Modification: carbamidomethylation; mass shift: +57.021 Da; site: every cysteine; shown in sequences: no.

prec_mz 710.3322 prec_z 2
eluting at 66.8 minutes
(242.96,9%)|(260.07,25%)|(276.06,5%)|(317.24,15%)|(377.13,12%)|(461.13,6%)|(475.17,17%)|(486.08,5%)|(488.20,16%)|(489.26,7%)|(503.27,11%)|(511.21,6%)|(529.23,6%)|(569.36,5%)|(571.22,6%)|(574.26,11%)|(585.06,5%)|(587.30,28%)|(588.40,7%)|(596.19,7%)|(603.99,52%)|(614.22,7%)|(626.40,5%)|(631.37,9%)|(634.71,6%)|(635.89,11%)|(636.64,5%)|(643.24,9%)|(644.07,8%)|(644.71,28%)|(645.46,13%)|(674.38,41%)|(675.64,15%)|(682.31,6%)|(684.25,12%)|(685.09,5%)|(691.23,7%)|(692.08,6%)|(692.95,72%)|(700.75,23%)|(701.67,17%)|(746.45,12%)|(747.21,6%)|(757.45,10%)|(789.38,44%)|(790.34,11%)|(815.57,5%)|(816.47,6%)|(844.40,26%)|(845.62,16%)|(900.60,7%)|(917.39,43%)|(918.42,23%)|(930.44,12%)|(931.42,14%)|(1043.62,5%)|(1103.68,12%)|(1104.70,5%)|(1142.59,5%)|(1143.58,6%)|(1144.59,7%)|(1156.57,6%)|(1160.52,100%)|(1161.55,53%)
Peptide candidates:
1) MQGWQDSPLTEK, probability 0.99
PTMs: none | Chemical formula: C61H94N16O21S | Error: -0.1 ppm | Share of listed intensity explained: 54% | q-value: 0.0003 | Protein: Putative phosphoglycerate mutase (HNR31_002015, A0A7V9Z712) | Species: Thermaerobacillus caldiproteolyticus | Stretches of unproven order: E11-K12
Assigned peaks:
(242.96,9%) "b2-NH3"|(260.07,25%) "b2"|(276.06,5%) "y2"|(317.24,15%) "b3"|(377.13,12%) "y3"|(461.13,6%) "unknown"|(475.17,17%) "a4"|(486.08,5%) "b4-NH3"|(488.20,16%) "unknown"|(489.26,7%) "unknown"|(503.27,11%) "b4"|(511.21,6%) "unknown"|(529.23,6%) "unknown"|(569.36,5%) "y5-H2O"|(571.22,6%) "unknown"|(574.26,11%) "unknown"|(585.06,5%) "unknown"|(587.30,28%) "y5"|(588.40,7%) "y5 isotope"|(596.19,7%) "unknown"|(603.99,52%) "unknown"|(614.22,7%) "b5-NH3"|(626.40,5%) "unknown"|(631.37,9%) "b5"|(634.71,6%) "unknown"|(635.89,11%) "y11-H2O++"|(636.64,5%) "unknown"|(643.24,9%) "unknown"|(644.07,8%) "unknown"|(644.71,28%) "y11++"|(645.46,13%) "unknown"|(674.38,41%) "y6"|(675.64,15%) "unknown"|(682.31,6%) "unknown"|(684.25,12%) "unknown"|(685.09,5%) "unknown"|(691.23,7%) "unknown"|(692.08,6%) "unknown"|(692.95,72%) "unknown"|(700.75,23%) "unknown"|(701.67,17%) "unknown"|(746.45,12%) "unknown"|(747.21,6%) "unknown"|(757.45,10%) "unknown"|(789.38,44%) "y7"|(790.34,11%) "y7 isotope"|(815.57,5%) "unknown"|(816.47,6%) "unknown"|(844.40,26%) "unknown"|(845.62,16%) "unknown"|(900.60,7%) "unknown"|(917.39,43%) "y8"|(918.42,23%) "y8 isotope"|(930.44,12%) "b8"|(931.42,14%) "unknown"|(1043.62,5%) "unknown"|(1103.68,12%) "unknown"|(1104.70,5%) "unknown"|(1142.59,5%) "y10-H2O"|(1143.58,6%) "y10-NH3"|(1144.59,7%) "b10"|(1156.57,6%) "unknown"|(1160.52,100%) "y10"|(1161.55,53%) "y10 isotope"

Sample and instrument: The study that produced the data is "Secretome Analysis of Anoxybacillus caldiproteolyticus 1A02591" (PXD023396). Sample species: Thermaerobacillus caldiproteolyticus. Conditions of this sample: strain: 1A02591; material: culture supernatant (secretome); medium: casein medium (0.3% casein, 0.2% yeast extract, artificial seawater, pH 7.5); time: 12 h growth at 55°C; extract: TCA/acetone precipitated proteins, trypsin digest; genome: JAEILW000000000. The protease here was trypsin. Which instrument and fragmentation? LTQ Orbitrap Elite and CID. Expect fragment mass errors of up to 0.5 m/z.